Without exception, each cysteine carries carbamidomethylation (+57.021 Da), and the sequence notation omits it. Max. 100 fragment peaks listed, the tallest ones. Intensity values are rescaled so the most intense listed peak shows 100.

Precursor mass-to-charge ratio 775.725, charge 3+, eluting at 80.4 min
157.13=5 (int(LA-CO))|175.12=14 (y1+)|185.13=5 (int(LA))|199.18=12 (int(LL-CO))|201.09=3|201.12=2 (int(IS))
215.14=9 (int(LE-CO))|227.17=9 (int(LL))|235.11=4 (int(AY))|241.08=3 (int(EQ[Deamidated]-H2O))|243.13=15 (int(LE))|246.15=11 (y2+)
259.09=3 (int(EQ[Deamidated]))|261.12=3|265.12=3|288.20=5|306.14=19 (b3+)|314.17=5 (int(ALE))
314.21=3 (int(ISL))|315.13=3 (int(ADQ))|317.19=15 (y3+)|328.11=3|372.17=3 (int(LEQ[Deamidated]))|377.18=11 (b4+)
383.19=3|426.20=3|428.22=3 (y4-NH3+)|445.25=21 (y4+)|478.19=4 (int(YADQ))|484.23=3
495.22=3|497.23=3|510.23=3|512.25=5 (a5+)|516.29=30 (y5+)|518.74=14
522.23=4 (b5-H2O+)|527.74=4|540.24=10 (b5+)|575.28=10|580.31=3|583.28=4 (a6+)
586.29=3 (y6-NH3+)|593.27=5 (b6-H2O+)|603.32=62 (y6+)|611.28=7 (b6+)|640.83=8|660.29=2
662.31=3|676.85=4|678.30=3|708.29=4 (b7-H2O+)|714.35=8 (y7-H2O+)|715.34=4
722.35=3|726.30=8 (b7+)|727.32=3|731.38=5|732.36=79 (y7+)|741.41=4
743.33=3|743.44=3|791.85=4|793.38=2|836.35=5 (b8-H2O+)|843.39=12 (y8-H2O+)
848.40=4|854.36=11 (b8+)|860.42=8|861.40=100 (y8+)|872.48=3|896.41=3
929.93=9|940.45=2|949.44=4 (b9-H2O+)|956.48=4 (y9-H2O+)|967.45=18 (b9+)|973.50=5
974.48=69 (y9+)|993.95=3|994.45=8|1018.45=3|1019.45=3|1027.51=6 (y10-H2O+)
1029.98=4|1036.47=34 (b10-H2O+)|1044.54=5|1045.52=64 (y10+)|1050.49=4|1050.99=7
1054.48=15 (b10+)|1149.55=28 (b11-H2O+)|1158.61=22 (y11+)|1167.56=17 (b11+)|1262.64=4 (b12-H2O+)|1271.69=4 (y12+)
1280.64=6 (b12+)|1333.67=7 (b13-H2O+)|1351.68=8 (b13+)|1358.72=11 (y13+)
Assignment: TGFAYADQISLLALEQ[Deamidated]SAQAAR, 99%
Chemical formula: C102H161N27O35 | Matched intensity: 82% | Bond coverage: 19 of 21

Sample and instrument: The digestion used trypsin. The mass spectrometer used was Orbitrap Fusion Lumos, with HCD as the fragmentation method.